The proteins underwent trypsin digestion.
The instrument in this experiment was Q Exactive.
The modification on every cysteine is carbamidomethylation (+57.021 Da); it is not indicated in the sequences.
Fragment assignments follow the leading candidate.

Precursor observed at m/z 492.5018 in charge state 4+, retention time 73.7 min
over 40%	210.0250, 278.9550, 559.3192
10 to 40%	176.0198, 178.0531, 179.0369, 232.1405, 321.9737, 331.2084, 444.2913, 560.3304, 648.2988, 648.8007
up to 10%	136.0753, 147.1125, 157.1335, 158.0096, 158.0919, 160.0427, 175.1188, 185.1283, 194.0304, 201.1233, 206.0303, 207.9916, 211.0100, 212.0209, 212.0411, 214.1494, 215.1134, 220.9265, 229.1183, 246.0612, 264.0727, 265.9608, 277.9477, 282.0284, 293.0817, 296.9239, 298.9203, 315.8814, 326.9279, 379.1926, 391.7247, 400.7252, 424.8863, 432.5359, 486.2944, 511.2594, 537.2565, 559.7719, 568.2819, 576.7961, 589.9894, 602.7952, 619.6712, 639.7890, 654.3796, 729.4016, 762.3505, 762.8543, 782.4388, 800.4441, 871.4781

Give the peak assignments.
y1-NH3 at 158.0919, y1 at 175.1188, y2-NH3 at 215.1134, y2 at 232.1405, y3 at 331.2084, b9^3 at 379.1926, b10^3 at 432.5359, y4 at 444.2913, b8^2 at 511.2594, b4 at 537.2565, y5 at 559.3192, b9-NH3^2 at 559.7719, b9^2 at 568.2819, b10-NH3^2 at 639.7890, b10^2 at 648.2988, b10^2 13C at 648.8007, b12^2 at 762.3505, b12^2 13C at 762.8543

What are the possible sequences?
NRHEKVQENCIDLVGR [firm, 99%]

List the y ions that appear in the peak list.
y1, y2, y3, y4 and y5.

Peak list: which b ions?
b4, b8, b9, b10 and b12.